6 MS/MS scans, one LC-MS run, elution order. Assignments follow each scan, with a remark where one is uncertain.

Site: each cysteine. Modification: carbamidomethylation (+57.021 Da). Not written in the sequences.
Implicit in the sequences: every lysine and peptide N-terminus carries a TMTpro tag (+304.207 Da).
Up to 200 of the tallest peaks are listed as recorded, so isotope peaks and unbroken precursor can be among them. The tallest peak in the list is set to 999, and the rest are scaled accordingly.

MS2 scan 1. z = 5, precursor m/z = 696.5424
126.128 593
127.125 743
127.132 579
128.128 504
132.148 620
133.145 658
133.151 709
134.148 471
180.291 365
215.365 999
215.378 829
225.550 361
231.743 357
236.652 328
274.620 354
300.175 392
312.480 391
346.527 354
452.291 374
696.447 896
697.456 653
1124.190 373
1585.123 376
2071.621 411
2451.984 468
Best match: none found
Precursor neutral mass: 3477.676 Da

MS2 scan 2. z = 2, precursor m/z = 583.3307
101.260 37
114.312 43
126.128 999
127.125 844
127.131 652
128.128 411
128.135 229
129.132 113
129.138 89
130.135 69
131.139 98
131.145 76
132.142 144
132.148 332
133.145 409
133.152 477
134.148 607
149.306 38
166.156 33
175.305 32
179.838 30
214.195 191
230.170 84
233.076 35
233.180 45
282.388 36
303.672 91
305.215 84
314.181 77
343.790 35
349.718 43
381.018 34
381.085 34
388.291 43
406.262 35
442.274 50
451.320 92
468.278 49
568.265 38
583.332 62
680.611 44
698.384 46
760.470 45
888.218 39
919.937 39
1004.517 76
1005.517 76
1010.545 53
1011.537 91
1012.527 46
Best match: unknown
Precursor neutral mass: 1164.647 Da

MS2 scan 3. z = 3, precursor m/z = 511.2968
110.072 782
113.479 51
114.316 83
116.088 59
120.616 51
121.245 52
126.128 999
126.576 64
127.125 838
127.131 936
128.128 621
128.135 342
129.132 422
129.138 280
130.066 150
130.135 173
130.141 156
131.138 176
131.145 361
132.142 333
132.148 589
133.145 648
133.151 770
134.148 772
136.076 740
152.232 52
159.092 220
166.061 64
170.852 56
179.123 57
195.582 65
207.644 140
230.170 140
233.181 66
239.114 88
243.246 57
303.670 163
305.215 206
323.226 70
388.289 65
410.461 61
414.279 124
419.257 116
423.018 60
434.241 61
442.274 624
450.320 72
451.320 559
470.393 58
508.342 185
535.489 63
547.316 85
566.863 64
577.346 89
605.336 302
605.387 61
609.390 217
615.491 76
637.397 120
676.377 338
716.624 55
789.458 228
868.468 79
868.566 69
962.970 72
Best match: unassigned
Precursor neutral mass: 1530.869 Da

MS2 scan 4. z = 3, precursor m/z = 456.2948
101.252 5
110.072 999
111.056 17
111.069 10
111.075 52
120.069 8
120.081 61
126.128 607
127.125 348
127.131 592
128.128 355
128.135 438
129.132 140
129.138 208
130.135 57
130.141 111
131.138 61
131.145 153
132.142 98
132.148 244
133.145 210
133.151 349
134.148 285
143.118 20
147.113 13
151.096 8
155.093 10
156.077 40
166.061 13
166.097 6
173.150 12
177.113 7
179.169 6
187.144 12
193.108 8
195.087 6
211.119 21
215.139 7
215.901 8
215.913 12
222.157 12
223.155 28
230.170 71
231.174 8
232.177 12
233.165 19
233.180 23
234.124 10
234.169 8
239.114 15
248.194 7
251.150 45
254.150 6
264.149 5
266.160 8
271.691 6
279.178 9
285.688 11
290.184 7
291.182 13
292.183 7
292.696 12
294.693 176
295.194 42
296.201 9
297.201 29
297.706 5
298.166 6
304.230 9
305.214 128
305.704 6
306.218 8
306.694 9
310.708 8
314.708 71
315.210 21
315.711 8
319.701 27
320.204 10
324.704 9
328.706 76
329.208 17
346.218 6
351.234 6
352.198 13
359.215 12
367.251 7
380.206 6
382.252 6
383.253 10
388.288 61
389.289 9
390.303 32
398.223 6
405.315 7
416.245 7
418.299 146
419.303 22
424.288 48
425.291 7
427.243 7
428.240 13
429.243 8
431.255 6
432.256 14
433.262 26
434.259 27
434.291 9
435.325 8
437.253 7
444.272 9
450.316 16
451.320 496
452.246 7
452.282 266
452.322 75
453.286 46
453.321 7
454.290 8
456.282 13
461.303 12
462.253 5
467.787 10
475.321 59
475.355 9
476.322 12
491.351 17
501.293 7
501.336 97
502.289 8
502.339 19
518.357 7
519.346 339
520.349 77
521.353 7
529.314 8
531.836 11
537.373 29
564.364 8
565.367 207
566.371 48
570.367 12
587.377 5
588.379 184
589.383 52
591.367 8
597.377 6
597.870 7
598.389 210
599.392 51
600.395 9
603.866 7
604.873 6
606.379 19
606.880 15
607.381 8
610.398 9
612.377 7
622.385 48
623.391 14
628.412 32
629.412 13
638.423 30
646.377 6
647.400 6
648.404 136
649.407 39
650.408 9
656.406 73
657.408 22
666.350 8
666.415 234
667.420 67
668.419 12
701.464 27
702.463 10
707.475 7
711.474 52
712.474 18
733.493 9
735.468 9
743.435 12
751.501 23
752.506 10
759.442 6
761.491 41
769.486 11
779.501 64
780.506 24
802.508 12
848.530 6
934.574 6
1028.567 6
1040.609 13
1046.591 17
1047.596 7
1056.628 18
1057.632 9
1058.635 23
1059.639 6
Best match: unidentified
Precursor neutral mass: 1365.863 Da

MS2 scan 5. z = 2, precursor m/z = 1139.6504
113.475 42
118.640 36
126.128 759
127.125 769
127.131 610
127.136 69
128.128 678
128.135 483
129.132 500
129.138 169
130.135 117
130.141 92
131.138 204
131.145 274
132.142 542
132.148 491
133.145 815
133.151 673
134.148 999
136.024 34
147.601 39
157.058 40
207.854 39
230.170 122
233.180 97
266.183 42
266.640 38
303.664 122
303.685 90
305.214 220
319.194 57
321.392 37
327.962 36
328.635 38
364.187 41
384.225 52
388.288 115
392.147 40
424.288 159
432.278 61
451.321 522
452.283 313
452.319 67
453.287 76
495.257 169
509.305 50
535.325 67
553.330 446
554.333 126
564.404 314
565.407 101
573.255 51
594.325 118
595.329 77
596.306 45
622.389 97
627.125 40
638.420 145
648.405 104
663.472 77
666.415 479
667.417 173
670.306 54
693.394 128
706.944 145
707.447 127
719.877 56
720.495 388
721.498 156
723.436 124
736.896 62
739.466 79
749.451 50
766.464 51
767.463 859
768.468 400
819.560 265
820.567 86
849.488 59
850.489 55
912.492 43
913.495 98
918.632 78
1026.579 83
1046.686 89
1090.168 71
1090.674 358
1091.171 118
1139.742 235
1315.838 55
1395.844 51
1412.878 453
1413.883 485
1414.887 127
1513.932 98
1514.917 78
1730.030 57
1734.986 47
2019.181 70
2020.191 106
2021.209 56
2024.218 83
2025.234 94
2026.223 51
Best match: no confident match
Precursor neutral mass: 2277.286 Da

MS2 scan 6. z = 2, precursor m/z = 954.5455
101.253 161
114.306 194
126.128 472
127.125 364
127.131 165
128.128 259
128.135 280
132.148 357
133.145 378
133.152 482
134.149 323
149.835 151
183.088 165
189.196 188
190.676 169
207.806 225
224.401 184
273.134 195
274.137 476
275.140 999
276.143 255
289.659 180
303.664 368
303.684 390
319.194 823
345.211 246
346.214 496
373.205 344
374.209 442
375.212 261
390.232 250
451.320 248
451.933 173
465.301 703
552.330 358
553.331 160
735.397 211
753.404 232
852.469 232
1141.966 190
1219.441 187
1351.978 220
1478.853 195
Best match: none found
Precursor neutral mass: 1907.076 Da

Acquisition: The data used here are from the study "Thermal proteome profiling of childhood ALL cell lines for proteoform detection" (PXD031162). The sample was obtained from Homo sapiens. Sample details: material: cells; health: childhood B cell precursor acute lymphoblastic leukemia; extract: soluble protein after heat treatment; fraction: 56. The proteins had been digested by trypsin. Which instrument and fragmentation? Q Exactive HF and HCD.